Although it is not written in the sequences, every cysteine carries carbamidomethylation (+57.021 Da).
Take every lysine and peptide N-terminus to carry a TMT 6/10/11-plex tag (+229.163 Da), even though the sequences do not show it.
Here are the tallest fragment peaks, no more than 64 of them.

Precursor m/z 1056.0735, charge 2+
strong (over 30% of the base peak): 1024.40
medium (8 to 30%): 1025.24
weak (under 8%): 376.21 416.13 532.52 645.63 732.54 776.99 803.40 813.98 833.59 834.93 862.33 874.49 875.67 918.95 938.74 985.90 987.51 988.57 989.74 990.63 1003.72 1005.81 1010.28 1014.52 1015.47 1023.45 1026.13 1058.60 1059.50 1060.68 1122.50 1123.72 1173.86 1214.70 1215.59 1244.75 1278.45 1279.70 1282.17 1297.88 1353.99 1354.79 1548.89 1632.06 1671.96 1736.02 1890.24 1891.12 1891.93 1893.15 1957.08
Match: WM(+15.99)CGSALAGVTSLGVK
Conf.: 0.90
Runners-up: -
Mods: oxidation on M2 | Molecular formula: C87[13C]8H157N21[15N]2O26S2 | Bond coverage: 6 of 15 | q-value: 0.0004 | Organism: Pelagomonas calceolata | Observed mass: 2110.132 Da | Order not fixed by the main ion series: W1-A6, L7-A8, G9-V10, S12-L13, G14-V15
Peak assignments: 376.21 = y1, 532.52 = y3, 732.54 = y5, 833.59 = y6, 989.74 = y8, 1173.86 = y10, 1122.50 = b8, 1023.45 = a7, 990.63 = y8 M+1

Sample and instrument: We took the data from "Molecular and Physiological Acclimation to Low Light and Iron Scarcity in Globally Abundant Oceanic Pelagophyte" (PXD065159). Derived from Pelagomonas calceolata. Sample conditions: strain: CCMP1756; material: cells; medium: Aquil synthetic seawater; mixed conditions: iron replete, deplete and resupply at high and low light, day and night, plus pooled reference; fraction: 9. The proteins had been digested by trypsin. Fragmentation: CID; instrument: LTQ Orbitrap Velos. Fragment masses are of low resolution, good to about 0.5 m/z.